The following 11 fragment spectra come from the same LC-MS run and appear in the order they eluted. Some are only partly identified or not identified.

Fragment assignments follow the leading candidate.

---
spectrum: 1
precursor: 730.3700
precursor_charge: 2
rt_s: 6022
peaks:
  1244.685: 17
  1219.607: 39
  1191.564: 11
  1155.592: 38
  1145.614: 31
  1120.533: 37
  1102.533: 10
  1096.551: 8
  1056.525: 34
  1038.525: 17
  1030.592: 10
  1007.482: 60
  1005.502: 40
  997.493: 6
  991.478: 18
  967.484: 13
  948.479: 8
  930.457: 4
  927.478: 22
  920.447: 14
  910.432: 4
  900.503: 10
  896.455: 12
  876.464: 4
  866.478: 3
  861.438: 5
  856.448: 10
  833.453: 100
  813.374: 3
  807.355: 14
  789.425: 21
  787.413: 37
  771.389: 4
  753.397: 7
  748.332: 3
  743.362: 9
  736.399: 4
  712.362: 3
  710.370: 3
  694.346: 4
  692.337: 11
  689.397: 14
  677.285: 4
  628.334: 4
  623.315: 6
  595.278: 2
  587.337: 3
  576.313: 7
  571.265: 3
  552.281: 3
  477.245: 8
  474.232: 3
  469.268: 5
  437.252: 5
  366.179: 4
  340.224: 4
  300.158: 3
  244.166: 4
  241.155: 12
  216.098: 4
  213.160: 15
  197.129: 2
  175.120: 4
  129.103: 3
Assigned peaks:
y11	1219.607
y11-CH4SO	1155.592
y10	1120.533
y10-CH4SO	1056.525
y9-CH4SO	927.478
y9	991.478
a2	213.160
y8	920.447
y7	807.355
b2	241.155
y6	692.337
y8-CH4SO	856.448
y7-CH4SO	743.362
b4	469.268
b3	340.224
y2	244.166
y6-CH4SO	628.334
y1-H2O	129.103
internal VEA	300.158
Ranking: {"(+26.02)-TLVEALDTM(+15.99)EAPK": "80%"}

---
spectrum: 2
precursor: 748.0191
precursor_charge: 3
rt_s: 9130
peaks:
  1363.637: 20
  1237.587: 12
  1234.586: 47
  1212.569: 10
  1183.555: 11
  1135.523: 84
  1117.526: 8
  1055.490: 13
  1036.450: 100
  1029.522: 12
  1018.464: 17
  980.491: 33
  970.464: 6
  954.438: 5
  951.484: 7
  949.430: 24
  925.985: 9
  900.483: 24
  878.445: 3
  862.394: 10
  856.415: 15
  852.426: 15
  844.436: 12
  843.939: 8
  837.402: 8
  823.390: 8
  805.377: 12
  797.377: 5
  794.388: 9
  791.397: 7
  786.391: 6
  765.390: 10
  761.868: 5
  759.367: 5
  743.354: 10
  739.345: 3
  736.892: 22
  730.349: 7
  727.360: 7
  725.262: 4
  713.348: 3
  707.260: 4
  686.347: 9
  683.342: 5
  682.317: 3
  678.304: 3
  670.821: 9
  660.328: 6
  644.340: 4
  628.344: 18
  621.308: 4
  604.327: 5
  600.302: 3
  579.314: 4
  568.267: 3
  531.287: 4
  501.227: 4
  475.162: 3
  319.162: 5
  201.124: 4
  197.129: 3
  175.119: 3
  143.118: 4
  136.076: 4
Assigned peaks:
y8	1036.450
y9	1135.523
y10	1234.586
y7	949.430
y11	1363.637
y6	862.394
y9-H2O	1117.526
y3	501.227
immonium Y	136.076
internal IS	201.124
a2	143.118
y11^2	682.317
y9^2	568.267
y4	600.302
Ranking: {"GIISYTDEEVVSSDFVH(+57.02)C(+57.02)K": "35%"}

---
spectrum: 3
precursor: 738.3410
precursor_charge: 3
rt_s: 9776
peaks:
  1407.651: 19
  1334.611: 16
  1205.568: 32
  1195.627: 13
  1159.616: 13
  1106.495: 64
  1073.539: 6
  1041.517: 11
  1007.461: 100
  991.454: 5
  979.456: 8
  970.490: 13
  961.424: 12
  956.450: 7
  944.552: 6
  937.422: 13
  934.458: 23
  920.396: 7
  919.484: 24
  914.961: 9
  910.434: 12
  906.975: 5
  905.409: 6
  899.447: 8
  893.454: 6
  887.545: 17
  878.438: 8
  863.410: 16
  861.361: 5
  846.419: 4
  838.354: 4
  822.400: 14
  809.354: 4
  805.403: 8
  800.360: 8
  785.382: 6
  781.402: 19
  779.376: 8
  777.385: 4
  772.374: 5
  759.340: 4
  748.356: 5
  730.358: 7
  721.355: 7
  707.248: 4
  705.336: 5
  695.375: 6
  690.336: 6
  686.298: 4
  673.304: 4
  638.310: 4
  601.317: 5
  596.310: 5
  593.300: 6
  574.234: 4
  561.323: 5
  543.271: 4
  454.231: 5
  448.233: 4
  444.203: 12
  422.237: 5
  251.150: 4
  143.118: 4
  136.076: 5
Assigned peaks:
y9	1106.495
y10	1205.568
y11	1334.611
y3	444.203
y7	920.396
y5	690.336
immonium Y	136.076
y4	543.271
a2	143.118
Ranking: {"GIISYTDEEVVSS(+27.99)DFVHC(+57.02)K": "35%"}

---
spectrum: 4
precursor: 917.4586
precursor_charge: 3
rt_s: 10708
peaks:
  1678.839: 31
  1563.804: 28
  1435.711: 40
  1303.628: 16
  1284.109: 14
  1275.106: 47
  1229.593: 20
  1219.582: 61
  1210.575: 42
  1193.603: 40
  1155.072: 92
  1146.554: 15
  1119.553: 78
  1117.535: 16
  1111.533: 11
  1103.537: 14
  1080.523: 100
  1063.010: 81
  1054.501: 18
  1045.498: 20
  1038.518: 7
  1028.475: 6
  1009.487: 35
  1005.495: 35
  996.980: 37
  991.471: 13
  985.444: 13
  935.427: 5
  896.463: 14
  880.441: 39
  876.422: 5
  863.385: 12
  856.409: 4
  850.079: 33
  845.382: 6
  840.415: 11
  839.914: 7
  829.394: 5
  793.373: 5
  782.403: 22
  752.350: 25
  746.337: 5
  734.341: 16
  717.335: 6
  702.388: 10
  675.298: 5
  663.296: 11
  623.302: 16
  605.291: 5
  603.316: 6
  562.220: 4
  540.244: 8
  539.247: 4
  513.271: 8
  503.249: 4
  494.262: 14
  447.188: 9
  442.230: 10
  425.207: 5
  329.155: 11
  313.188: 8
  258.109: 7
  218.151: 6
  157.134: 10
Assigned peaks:
y9	1080.523
y19^2	1155.072
y17^2	1063.010
y18^2	1119.553
y20^2	1219.582
y21-NH3^2	1275.106
y10	1193.603
y12	1435.711
y7	880.441
y16-NH3^2	996.980
y8	1009.487
y16^2	1005.495
y14	1678.839
y13	1563.804
y6	752.350
y13^2	782.403
y5	623.302
y6-H2O	734.341
y19-NH3^2	1146.554
y15^2	896.463
y4	494.262
y8-H2O	991.471
y14^2+i	840.415
a2	157.134
b4	442.230
internal LDW(+31.99)	447.188
b5	513.271
b3	313.188
internal QE	258.109
y14^2	839.914
y2	218.151
b4-NH3	425.207
y5-H2O	605.291
Ranking: {"AIQEALDW(+31.99)LDKNQLAEKEEFEAK": "90%"}
Mass error: +3.4 ppm | Bonds covered: 17 of 22 | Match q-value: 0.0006 | Source protein: Heat shock protein 70, putative (BN1205_021100, A0A0F7V4M1) | Residues: 575-597

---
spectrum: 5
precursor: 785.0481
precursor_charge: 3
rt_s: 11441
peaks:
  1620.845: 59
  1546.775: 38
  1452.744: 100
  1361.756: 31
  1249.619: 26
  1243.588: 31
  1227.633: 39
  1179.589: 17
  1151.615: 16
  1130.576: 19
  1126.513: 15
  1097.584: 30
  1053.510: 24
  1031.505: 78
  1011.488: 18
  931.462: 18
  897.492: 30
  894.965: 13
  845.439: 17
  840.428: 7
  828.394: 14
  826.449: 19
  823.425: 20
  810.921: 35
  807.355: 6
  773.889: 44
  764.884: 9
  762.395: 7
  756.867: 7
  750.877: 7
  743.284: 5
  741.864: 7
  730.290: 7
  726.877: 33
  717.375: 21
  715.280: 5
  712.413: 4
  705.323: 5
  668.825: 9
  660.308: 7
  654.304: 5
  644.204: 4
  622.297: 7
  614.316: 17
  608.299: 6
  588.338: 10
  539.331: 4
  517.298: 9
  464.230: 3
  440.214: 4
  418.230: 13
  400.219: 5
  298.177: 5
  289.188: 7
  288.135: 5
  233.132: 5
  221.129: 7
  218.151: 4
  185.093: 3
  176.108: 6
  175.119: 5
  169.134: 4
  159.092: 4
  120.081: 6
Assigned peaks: none
Ranking: no reliable match

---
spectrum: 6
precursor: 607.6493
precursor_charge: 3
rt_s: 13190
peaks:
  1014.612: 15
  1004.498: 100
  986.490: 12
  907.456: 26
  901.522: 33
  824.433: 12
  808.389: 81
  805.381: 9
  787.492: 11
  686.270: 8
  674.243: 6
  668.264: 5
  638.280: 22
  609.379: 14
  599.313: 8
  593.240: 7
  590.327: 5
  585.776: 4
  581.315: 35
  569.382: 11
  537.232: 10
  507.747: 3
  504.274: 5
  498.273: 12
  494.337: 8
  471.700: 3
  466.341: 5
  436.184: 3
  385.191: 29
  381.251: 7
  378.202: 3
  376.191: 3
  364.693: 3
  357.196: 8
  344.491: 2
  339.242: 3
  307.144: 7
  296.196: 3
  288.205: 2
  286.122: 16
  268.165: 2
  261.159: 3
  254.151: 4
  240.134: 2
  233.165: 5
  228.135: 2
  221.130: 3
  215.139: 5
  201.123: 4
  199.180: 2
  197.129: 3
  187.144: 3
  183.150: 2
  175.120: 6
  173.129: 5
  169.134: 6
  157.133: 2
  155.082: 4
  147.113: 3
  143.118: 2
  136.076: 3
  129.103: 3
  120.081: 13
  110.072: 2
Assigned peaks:
y9	1004.498
y7	808.389
b6-H2O	581.315
b4	385.191
y8	907.456
y5	638.280
b3	286.122
immonium F	120.081
y9-H2O	986.490
b5	498.273
y4	537.232
a4	357.196
b6	599.313
y2	307.144
internal PV-CO	169.134
internal LT	215.139
internal PVG	254.151
b2	155.082
y1-H2O	129.103
y6^2	376.191
y3	436.184
y1	147.113
internal PV	197.129
internal LT-CO	187.144
internal APV	268.165
Ranking: {"(+26.02)-AGMVLTFAPVGLTTEC(+57.02)K": "90%"}
Mass error: +2.7 ppm | Bonds covered: 14 of 16 | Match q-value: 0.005 | Source protein: Elongation factor 1-alpha (BN1205_013060, A0A0F7US18) | Residues: 260-276

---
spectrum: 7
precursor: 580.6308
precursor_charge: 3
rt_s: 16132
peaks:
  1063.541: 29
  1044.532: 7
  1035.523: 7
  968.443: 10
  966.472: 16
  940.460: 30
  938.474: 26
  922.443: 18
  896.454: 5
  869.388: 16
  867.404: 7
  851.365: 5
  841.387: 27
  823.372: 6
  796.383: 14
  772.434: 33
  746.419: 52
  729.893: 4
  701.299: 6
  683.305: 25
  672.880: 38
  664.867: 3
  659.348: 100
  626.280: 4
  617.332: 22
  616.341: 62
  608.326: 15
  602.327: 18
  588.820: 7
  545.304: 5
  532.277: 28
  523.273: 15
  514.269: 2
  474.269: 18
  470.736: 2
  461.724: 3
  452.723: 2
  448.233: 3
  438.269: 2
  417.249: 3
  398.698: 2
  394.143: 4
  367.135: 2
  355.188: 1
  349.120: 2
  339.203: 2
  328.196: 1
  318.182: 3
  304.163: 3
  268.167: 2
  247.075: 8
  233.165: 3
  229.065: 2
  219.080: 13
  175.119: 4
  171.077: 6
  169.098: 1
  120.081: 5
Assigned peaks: none
Ranking: no reliable match

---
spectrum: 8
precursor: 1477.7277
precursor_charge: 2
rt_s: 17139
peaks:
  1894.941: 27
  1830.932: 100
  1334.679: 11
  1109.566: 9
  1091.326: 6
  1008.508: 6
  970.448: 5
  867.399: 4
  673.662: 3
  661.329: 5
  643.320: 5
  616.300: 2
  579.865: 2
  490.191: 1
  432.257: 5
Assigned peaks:
y18-CH4SO	1830.932
y18	1894.941
y12-CH4SO	1334.679
y9	1109.566
y8	1008.508
y3	432.257
b7-H2O	643.320
b9-NH3	970.448
b7	661.329
Ranking: {"FLGQGSAYYAPAASAVAM(+15.99)ATSFLNDEKR isolated at M+2": "55%"}

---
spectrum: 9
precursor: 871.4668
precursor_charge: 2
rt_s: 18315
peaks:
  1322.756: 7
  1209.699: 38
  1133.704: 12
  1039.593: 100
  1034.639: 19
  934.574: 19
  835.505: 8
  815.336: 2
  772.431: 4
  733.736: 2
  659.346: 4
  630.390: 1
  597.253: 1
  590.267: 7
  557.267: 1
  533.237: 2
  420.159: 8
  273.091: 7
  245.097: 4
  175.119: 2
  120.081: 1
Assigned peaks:
y11	1039.593
y13	1209.699
b3	420.159
b2	273.091
b5	590.267
a2	245.097
y8	772.431
y7	659.346
b4	533.237
y1	175.119
immonium F	120.081
Ranking: {"(+26.02)-DMFIGLPAVIGGAGIER": "85%"}
Mass error: -2.4 ppm | Bonds covered: 8 of 16 | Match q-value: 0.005 | Source protein: L-lactate dehydrogenase (BN1205_023290, A0A0F7UY31) | Residues: 280-296

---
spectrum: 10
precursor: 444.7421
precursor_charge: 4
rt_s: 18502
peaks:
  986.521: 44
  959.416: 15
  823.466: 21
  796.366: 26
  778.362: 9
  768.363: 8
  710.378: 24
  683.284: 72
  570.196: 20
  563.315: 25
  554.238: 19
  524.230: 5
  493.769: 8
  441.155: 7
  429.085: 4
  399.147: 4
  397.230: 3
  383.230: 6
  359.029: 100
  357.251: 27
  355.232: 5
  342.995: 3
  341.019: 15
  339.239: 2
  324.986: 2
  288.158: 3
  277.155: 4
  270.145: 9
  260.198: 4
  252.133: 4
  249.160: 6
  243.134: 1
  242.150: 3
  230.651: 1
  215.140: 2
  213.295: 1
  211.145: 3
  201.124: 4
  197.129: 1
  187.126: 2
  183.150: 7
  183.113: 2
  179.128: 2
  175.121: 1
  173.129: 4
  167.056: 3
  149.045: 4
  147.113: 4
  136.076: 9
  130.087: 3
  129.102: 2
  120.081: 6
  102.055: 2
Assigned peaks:
b6	683.284
y3	357.251
b7	796.366
b5	554.238
b8	959.416
b7-H2O	778.362
b3-H2O	270.145
immonium Y	136.076
internal SSIE(+23.96)	441.155
immonium F	120.081
b4-H2O	383.230
y1	147.113
b2	201.124
a2	173.129
y2	260.198
b3	288.158
y1-NH3	130.087
y3-H2O	339.239
b2-H2O	183.113
y3^2	179.128
y1-H2O	129.102
immonium E	102.055
Ranking: {"ISSIEEIYLFSLPIK + an aluminium ion in place of three protons (+23.958 Da) (site open)": "90%"}
Source protein: Small ribosomal subunit protein uS5 (BN1205_106930, B9PZF2) | Residues: 52-66

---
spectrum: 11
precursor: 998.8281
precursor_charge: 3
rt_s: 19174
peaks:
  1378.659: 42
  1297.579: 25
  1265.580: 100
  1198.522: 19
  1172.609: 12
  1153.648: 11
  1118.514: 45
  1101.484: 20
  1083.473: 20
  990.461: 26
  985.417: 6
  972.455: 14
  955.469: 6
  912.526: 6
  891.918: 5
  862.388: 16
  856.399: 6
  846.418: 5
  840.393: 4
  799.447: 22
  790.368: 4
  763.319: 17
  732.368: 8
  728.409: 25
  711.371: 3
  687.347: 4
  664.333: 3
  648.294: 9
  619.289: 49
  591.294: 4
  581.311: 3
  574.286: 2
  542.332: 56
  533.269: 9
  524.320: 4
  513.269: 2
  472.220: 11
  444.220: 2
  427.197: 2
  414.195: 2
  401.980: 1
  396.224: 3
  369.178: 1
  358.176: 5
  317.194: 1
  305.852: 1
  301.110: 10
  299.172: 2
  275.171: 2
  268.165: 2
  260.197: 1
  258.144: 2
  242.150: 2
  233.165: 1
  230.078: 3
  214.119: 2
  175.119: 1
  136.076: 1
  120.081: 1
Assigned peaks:
y5	542.332
y6	728.409
y7	799.447
b3	301.110
y8	912.526
b2	230.078
y6-NH3	711.371
internal PGIQ	396.224
b5	513.269
internal GIQ	299.172
b4	414.195
internal AGL	242.150
internal PGI	268.165
y2-NH3	258.144
y2	275.171
immonium F	120.081
Ranking: {"NN(+0.98)AIVGNIGHFDNEVDMAGLLAWPGIQK": "70%", "N(+0.98)NAIVGNIGHFDNEVDMAGLLAWPGIQK": "15%"}
Too few site-determining ions to place the modification firmly.

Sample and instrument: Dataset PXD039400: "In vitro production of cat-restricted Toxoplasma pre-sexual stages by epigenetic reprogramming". The study covers Homo sapiens and Toxoplasma gondii RH. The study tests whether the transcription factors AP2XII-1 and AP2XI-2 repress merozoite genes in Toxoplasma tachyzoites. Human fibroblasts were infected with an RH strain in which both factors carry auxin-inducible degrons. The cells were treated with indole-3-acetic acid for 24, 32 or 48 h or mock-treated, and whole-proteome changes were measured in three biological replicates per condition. The sample: strain: RH AP2XII-1 mAID / AP2XI-2 mAID; material: infected human foreskin fibroblast cells; genotype: AP2XII-1 and AP2XI-2 conditional double knockdown (auxin-inducible degron); treatment: indole-3-acetic acid (AP2 depletion); time: 48 h; medium: DMEM with 10% fetal bovine serum. The protein sample was treated with trypsin for digestion. The measurements were made on Q Exactive HF.